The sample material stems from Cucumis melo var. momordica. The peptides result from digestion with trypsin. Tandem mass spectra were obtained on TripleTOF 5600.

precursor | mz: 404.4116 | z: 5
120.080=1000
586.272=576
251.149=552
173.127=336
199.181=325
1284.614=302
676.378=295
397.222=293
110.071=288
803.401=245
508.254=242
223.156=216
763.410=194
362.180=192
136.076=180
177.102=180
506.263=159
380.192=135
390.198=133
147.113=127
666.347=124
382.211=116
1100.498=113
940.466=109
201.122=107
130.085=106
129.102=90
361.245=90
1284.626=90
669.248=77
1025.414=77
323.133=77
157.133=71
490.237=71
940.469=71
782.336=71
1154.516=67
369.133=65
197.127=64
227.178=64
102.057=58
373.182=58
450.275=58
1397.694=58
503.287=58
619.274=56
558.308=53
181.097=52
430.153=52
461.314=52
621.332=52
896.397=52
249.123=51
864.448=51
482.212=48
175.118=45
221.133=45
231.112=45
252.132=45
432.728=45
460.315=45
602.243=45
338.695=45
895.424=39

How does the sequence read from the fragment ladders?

Neutral precursor mass: 2017.022 Da, from m/z 404.4116 at charge 5+.

Series: y; read from: C-terminus; start: water plus a proton (19.018):
y1 147.113: +128.095 = K
y3 390.198: +243.085 = possibly D + Q, or E + N, or G + W
y4 503.287: +113.089 = L/I
y5 666.347: +163.060 = Y
y6 803.401: +137.054 = H
y7 940.466: +137.065 = H
y8 1100.498: +160.032 = C(+57.02)
y10 1284.614: +184.116 = possibly A + L/I
y11 1397.694: +113.080 = L/I
Gap from the last y ion to MH+: 620.33 = an open gap

Reading from the N-terminal end, the b series starts at a proton (1.007):
b2 251.149: +250.142 = possibly H + L/I
b3 380.192: +129.043 = E
b4 508.254: +128.062 = Q
b5 621.332: +113.078 = L/I

What the steps support is (250.142 Da)EQLL(184.116 Da)C[+57.0215]HHYL(243.085 Da)K; they leave the rest open. Leu and Ile weigh the same, so both are written L.

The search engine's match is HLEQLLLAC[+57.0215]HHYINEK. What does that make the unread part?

250.142 Da is HL, whose residues add up to 250.143.
184.116 Da is LA, whose residues add up to 184.121.
243.085 Da is NE, whose residues add up to 243.086.
Peptide mass: 2017.020 Da (calculated).

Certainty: 99%
Fragment ions:
  586.272 y9²⁺
  251.149 b2
  199.181 internal LL-CO
  1284.614 y10
  110.071 H immonium
  803.401 y6
  508.254 b4
  223.156 a2
  362.180 b3-H2O
  136.076 Y immonium
  380.192 b3
  390.198 y3
  147.113 y1
  666.347 y5
  1100.498 y8
  940.466 y7
  130.085 y1-NH3
  129.102 y1-H2O
  490.237 b4-H2O
  1154.516 y9-NH3
  369.133 internal AC[+57.0215]H
  227.178 internal LL
  1397.694 y11
  503.287 y4
  621.332 b5